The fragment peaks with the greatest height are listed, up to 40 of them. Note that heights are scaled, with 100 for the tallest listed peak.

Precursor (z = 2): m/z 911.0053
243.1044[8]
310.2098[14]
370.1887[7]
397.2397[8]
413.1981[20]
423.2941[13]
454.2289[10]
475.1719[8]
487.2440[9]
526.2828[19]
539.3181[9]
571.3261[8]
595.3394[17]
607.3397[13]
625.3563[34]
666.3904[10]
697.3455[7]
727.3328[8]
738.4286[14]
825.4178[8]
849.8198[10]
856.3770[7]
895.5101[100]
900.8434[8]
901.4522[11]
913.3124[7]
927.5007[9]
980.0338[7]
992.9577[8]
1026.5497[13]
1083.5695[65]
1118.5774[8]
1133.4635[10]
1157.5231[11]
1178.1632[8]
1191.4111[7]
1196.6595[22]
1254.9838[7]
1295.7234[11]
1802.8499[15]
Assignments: 571.3261 y4, 895.5101 y7, 1026.5497 y8, 1083.5695 y9, 1196.6595 y10, 1295.7234 y11, 413.1981 b4, 526.2828 b5, 625.3563 b6, 738.4286 b7, 607.3397 b6-H2O, 310.2098 int. PLV, 423.2941 int. PLVI
Sequences that fit:
  SLDPLVIGMPQVLWPR (confidence 90%)
Modifications: none; Chemical formula: C85H137N21O21S; Mass error: -3.2 ppm; Bonds covered: 7 of 15; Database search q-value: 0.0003; Organism: Mus musculus; Neutral mass: 1819.996 Da; Order taken from the database: S1-P4, P10-V12, L13-R16

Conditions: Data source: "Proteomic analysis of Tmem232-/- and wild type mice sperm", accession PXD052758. The sample under study is from Mus musculus. Sample details: material: sperm from caudal epididymis; time: 8 weeks old; multiplexed genotypes: Tmem232 knockout and wild type. Proteins were proteolysed with trypsin. Data acquired on timsTOF Pro. Fragment m/z values are singly charged equivalents where a charge could be assigned, and as recorded otherwise.